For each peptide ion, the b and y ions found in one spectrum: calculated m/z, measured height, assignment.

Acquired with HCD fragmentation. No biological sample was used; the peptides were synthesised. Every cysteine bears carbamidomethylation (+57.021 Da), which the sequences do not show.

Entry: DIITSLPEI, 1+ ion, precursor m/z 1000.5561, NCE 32
229.118  0.92 b_2+; 261.145  0.07 y_2+; 342.202  0.85 b_3+; 358.197  1.00 y_3+; 443.250  0.25 b_4+; 471.281  0.13 y_4+; 530.282  0.11 b_5+

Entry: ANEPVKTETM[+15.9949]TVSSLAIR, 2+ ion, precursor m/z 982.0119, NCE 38
175.119  0.71 y_1+; 186.087  1.00 b_2+; 315.130  0.49 b_3+; 359.240  0.13 y_3+; 412.183  0.13 b_4+; 511.251  0.10 b_5+; 559.356  0.13 y_5+; 646.388  0.37 y_6+;
740.394  0.15 b_7+; 745.457  0.37 y_7+; 824.951  0.13 y_15++; 846.504  0.38 y_8+; 1324.678  0.32 y_12+

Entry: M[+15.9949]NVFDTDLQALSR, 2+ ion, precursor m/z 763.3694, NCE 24
175.119  0.05 y_1+; 262.086  0.40 b_2+; 262.151  0.13 y_2+; 361.154  0.73 b_3+; 375.235  0.08 y_3+; 446.272  0.10 y_4+; 508.222  0.09 b_4+; 574.331  0.08 y_5+;
623.249  0.04 b_5+; 687.415  0.09 y_6+; 724.297  0.02 b_6+; 802.442  0.10 y_7+; 903.489  0.23 y_8+; 1018.516  0.38 y_9+; 1080.467  0.03 b_9+; 1151.504  0.02 b_10+;
1165.585  1.00 y_10+; 1264.653  0.18 y_11+; 1378.696  0.04 y_12+

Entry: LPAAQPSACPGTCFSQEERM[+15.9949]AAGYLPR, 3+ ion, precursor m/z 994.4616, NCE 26
175.119  0.01 y_1+; 211.144  0.07 b_2+; 272.172  0.02 y_2+; 282.181  0.10 b_3+; 353.218  0.13 b_4+; 385.256  0.01 y_3+; 481.277  0.47 b_5+; 525.779  0.01 y_9++;
578.330  0.01 b_6+; 590.301  0.01 y_10++; 736.399  0.02 b_8+; 747.415  0.01 y_7+; 896.429  0.02 b_9+; 966.441  0.01 y_16++; 1043.478  0.17 y_18++; 1044.467  0.09 b_19++;
1123.493  0.08 y_19++; 1159.012  0.04 y_20++; 1202.528  0.06 y_21++; 1251.054  1.00 y_22++; 1315.083  0.09 y_23++; 1350.602  0.06 y_24++; 1355.607  0.01 b_25++; 1386.120  0.04 y_25++

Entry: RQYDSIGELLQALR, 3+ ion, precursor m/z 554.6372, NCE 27
175.119  0.13 y_1+; 244.153  0.03 y_4++; 282.132  0.01 b_4++; 285.167  0.02 b_2+; 288.203  0.13 y_2+; 300.695  0.11 y_5++; 325.648  0.05 b_5++; 357.237  0.08 y_6++;
359.240  0.33 y_3+; 382.190  0.03 b_6++; 410.701  0.07 b_7++; 421.758  0.01 y_7++; 448.230  0.02 b_3+; 450.269  0.02 y_8++; 475.222  0.16 b_8++; 487.299  1.00 y_4+;
506.811  0.01 y_9++; 531.764  0.13 b_9++; 563.257  0.12 b_4+; 588.306  0.04 b_10++; 600.383  0.96 y_5+; 650.289  0.53 b_5+; 687.854  0.04 b_12++; 713.467  0.35 y_6+;
763.373  0.42 b_6+; 820.395  0.24 b_7+; 842.509  0.11 y_7+; 899.531  0.44 y_8+; 949.437  0.75 b_8+; 1012.615  0.01 y_9+; 1062.521  0.32 b_9+; 1099.647  0.01 y_10+;
1175.605  0.04 b_10+

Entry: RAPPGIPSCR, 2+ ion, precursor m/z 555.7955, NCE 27
175.119  0.44 y_1+; 228.146  0.58 b_2+; 335.150  0.09 y_2+; 442.226  0.44 y_8++; 479.272  0.10 b_5+; 519.234  0.17 y_4+; 592.357  1.00 b_6+; 776.441  0.12 b_8+;
786.393  0.12 y_7+; 883.445  1.00 y_8+; 936.472  0.26 b_9+; 954.483  0.66 y_9+

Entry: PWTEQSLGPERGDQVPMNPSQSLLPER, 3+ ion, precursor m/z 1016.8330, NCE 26
175.119  0.07 y_1+; 284.139  0.56 b_2+; 385.187  0.22 b_3+; 401.214  0.49 y_3+; 513.783  0.15 y_9++; 514.230  0.13 b_4+; 514.298  0.13 y_4+; 570.804  0.07 y_10++;
627.382  0.06 y_5+; 641.315  0.04 b_11++; 642.288  0.15 b_5+; 684.851  0.97 y_12++; 714.414  0.13 y_6+; 727.339  0.16 b_13++; 729.320  0.13 b_6+; 734.385  0.08 y_13++;
791.368  0.47 b_14++; 840.902  0.96 b_15++; 842.404  0.16 b_7+; 889.429  0.11 b_16++; 899.426  0.04 b_8+; 929.505  0.09 y_8+; 954.949  0.11 b_17++; 962.489  0.06 y_17++;
996.479  0.04 b_9+; 1026.558  0.84 y_9+; 1075.537  0.22 y_19++; 1104.047  0.67 y_20++; 1140.601  0.22 y_10+; 1160.589  0.21 y_21++; 1204.105  0.32 y_22++; 1268.135  0.28 y_23++;
1271.641  0.07 y_11+; 1324.642  0.11 b_24++; 1332.656  0.22 y_24++; 1368.694  1.00 y_12+; 1383.180  0.59 y_25++; 1453.671  0.04 b_13+; 1467.762  0.03 y_13+; 1476.219  0.06 y_26++;
1581.729  0.04 b_14+; 1595.821  0.04 y_14+; 1680.798  0.27 b_15+

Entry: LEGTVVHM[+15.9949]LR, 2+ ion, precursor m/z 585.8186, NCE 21
175.119  0.08 y_1+; 243.134  0.24 b_2+; 401.203  0.08 b_4+; 435.238  0.12 y_3+; 464.755  1.00 y_8++; 500.271  0.09 b_5+; 529.277  0.29 y_9++; 572.297  0.53 y_4+;
599.340  0.12 b_6+; 671.366  0.59 y_5+; 770.434  0.35 y_6+; 928.503  0.31 y_8+

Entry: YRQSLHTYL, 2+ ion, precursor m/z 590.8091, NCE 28
132.102  0.01 y_1+; 295.165  0.17 y_2+; 320.172  0.02 b_2+; 393.206  0.50 b_6++; 396.213  0.07 y_3+; 443.730  1.00 b_7++; 448.230  0.01 b_3+; 509.277  0.01 y_8++;
525.262  0.44 b_8++; 533.272  0.09 y_4+; 535.262  0.03 b_4+; 646.356  0.01 y_5+; 648.346  0.24 b_5+; 733.388  0.01 y_6+; 785.405  0.37 b_6+; 861.446  0.01 y_7+;
886.453  0.10 b_7+; 1049.516  0.01 b_8+